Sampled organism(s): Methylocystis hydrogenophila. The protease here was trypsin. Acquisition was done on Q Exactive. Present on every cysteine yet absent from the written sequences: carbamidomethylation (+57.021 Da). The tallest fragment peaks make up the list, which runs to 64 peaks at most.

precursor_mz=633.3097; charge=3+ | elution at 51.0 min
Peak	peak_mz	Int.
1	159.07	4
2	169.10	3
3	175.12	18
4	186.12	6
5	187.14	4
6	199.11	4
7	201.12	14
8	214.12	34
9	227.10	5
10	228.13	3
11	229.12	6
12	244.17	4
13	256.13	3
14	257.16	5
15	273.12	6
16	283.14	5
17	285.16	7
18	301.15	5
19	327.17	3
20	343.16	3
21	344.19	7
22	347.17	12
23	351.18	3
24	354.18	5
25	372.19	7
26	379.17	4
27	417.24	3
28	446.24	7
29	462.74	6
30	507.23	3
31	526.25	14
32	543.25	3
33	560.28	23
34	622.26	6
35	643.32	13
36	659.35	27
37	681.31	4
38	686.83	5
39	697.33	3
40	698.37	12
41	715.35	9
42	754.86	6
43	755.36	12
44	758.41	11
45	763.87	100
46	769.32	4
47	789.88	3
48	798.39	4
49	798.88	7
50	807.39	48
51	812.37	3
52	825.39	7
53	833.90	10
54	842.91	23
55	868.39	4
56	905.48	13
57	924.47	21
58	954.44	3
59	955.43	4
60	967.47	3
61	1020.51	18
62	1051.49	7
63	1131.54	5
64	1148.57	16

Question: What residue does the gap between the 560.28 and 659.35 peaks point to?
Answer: The step is 99.07; valine (V) has residue mass 99.07 and matches it.

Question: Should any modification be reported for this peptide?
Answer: The answer is no.

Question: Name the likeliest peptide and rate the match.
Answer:
#1 GGVASPGSHQDFVVNVGDR (prob. 99%)

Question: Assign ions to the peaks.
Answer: y1 175.12, y3 347.17, y4 446.24, y5 560.28, y6 659.35, y7 758.41, y8 905.48, y9 1020.51, y10 1148.57, y11++ 643.32, y12++ 686.83, y13++ 715.35, y14++ 763.87, y15++ 807.39, y16++ 842.91, b3 214.12, b4 285.16, b5 372.19, y2-NH3 273.12, y5-NH3 543.25, y10-NH3 1131.54, y14-H2O++ 754.86, y14-NH3++ 755.36, y15-H2O++ 798.39, y15-NH3++ 798.88, y16-H2O++ 833.90, b5-H2O 354.18, a3 186.12, a4 257.16, a5 344.19, AS internal 159.07, GVA internal 228.13, ASP internal 256.13, PGSH internal 379.17, PGSHQ internal 507.23, PGSHQD internal 622.26

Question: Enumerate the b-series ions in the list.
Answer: b3, b4 and b5.